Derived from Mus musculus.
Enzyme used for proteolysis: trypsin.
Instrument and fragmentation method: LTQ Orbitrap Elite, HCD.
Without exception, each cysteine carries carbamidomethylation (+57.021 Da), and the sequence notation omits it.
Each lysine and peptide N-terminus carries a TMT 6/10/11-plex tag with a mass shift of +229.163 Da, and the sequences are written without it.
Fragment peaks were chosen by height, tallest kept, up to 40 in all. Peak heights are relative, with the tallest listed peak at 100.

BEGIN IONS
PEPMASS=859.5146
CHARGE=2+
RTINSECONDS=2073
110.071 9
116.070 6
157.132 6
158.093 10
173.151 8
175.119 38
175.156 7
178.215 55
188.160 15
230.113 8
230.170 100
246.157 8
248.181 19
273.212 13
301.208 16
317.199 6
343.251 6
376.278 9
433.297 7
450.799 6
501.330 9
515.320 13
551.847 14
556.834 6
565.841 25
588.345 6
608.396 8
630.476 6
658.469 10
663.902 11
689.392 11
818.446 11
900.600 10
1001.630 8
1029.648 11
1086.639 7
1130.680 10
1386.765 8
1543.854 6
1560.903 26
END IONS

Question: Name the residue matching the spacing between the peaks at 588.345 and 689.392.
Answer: The gap is 101.047, which matches threonine (T), residue mass 101.048.

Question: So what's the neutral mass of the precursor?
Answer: The value is 1717.015 Da, the product of (m/z − 1.00728) and 2.

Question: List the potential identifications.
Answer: AKLEETITQAR [confident]

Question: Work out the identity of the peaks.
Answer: 158.093 is y1-17; 175.119 is y1; 230.170 is intact tag; 246.157 is y2; 273.212 is a1; 301.208 is b1; 515.320 is b5^2; 556.834 is b6-18^2; 565.841 is b6^2; 588.345 is y5; 630.476 is a2; 658.469 is b2; 663.902 is b8-18^2; 689.392 is y6; 818.446 is y7; 900.600 is b4; 1029.648 is b5; 1130.680 is b6

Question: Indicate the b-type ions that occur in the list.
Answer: b1, b2, b4, b5 and b6.

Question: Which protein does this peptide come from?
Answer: Voltage-dependent calcium channel subunit alpha-2/delta-1 (Cacna2d1, O08532), residues 633 to 643.

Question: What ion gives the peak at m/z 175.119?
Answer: For m/z 175.119, the assignment is y1: the last residue (R), charge 1+.